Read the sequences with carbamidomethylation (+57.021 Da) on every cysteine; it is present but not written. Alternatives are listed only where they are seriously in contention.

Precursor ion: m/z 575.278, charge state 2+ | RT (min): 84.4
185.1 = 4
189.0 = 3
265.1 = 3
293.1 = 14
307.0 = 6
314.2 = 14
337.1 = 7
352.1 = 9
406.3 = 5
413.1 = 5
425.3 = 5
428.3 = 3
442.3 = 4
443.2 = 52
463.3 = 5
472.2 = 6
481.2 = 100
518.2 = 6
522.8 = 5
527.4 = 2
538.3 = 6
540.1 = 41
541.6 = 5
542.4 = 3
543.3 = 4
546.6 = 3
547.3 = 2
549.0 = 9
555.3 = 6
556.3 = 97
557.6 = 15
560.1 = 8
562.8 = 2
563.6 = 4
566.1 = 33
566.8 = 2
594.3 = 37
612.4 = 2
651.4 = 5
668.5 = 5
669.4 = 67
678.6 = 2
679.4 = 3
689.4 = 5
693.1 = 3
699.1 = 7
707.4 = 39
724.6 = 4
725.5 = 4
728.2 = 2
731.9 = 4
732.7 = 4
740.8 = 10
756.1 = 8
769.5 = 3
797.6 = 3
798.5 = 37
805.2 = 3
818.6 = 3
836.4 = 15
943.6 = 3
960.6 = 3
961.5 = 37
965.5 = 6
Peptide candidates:
- GMYEIIEER(+10.01) [0.99]
Chemical formula: C43[13C]6H78N8[15N]4O17S | Theoretical neutral mass: 1148.5411 Da | Measured neutral mass: 1148.541 Da
Annotation: 185.1 = y1 | 189.0 = b2 | 314.2 = y2 | 352.1 = b3 | 425.3 = y3-18 | 443.2 = y3 | 463.3 = b4-18 | 481.2 = b4 | 538.3 = y4-18 | 556.3 = y4 | 566.1 = prec-18^2+ | 594.3 = b5 | 651.4 = y5-18 | 669.4 = y5 | 679.4 = a6 | 689.4 = b6-18 | 707.4 = b6 | 798.5 = y6 | 836.4 = b7 | 943.6 = y7-18 | 961.5 = y7 | 965.5 = b8

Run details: Sample: Staphylococcus aureus subsp. aureus str. Newman. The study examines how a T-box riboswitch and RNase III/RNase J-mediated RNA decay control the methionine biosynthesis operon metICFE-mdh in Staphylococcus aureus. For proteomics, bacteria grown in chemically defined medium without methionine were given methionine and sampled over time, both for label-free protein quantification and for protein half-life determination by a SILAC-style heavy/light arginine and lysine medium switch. The sample was digested using trypsin. Precursor fragmentation: CID. MS2 resolution: low (0.5 m/z tolerance).